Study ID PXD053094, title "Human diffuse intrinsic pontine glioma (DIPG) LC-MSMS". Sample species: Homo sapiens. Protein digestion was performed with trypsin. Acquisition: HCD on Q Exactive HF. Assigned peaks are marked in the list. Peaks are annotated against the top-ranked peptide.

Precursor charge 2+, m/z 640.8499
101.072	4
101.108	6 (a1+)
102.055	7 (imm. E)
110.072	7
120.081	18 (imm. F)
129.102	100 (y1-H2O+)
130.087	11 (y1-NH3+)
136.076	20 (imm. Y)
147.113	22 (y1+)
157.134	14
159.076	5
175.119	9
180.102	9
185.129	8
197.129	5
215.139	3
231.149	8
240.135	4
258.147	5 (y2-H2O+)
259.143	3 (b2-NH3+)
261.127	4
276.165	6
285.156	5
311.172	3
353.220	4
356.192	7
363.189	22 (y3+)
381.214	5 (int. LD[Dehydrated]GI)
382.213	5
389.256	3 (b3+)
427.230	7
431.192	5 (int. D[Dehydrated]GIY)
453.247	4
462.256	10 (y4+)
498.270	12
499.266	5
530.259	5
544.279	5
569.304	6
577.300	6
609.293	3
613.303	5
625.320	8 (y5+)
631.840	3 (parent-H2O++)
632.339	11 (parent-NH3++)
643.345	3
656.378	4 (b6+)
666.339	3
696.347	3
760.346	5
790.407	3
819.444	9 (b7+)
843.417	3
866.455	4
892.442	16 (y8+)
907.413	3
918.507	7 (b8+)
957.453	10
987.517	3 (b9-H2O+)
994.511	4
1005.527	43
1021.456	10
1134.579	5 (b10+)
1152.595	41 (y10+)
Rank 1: KFLD[Dehydrated]GIYVSEK
Reliability: strong
PTMs: dehydration on D4
Chemical formula: C61H93N13O17
Monoisotopic mass: 1279.6812 Da
Precursor error: +3.1 ppm
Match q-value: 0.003
From protein: Large ribosomal subunit protein uL6 (RPL9, P32969)
Protein's organism: Homo sapiens
Measured neutral mass: 1279.685 Da